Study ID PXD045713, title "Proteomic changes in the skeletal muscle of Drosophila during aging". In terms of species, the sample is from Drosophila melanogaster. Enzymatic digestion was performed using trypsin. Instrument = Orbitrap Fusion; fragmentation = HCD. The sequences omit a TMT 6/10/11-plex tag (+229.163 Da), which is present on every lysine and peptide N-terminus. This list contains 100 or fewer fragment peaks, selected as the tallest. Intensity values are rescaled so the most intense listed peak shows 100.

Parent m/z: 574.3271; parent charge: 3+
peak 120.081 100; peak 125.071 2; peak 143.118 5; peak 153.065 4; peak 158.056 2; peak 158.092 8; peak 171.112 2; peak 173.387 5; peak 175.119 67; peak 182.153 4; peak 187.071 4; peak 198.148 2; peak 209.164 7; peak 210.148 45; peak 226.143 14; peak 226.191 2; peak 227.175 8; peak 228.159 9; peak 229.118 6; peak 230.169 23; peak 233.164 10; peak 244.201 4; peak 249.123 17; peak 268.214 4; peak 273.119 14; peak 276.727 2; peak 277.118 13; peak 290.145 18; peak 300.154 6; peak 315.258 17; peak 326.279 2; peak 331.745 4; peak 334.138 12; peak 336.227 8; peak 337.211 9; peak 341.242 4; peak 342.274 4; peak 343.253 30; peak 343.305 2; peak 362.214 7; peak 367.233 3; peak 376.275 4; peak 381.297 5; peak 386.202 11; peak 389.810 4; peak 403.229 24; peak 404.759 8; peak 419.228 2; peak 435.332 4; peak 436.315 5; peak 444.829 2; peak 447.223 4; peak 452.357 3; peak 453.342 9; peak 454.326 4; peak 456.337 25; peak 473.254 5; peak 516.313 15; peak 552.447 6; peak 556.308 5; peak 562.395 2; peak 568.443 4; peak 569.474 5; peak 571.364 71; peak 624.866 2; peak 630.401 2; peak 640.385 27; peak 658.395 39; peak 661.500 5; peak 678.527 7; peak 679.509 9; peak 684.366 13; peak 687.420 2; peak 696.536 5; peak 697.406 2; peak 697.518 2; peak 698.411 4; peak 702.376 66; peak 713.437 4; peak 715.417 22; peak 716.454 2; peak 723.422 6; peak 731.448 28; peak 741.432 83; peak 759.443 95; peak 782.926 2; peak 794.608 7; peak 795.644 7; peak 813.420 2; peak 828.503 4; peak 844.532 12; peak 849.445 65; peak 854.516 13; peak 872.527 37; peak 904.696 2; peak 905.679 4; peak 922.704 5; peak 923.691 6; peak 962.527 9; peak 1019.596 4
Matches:
#1 ILDSTLFEGLIDR	confident, 99%
Mods: only the fixed ones
Precursor error: -0.9 ppm
Explained intensity: 75%
Bond coverage: 11 of 12
Observed mass: 1719.959 Da
Order not fixed by the main ion series: E8-G9
Ion assignments: y1 175.119, y2 290.145, y3 403.229, y4 516.313, y6 702.376, y7 849.445, y8 962.527, b1 343.253, b2 456.337, b3 571.364, b4 658.395, b5 759.443, b6 872.527, b7 1019.596, y1-NH3 158.092, y2-NH3 273.119, y3-NH3 386.202, y5-NH3 556.308, y6-H2O 684.366, y8-NH3^2 473.254, b4-H2O 640.385, b5-H2O 741.432, b6-H2O 854.516, a1 315.258, a4 630.401, a5 731.448, a6 844.532, internal-GL-CO 143.118, internal-GL 171.112, internal-EG 187.071, internal-LI 227.175, internal-LD 229.118, internal-FE-CO 249.123, internal-FE 277.118, internal-EGL 300.154, internal-FEG 334.138, internal-LFEG 447.223, immonium F 120.081, cleaved tag 230.169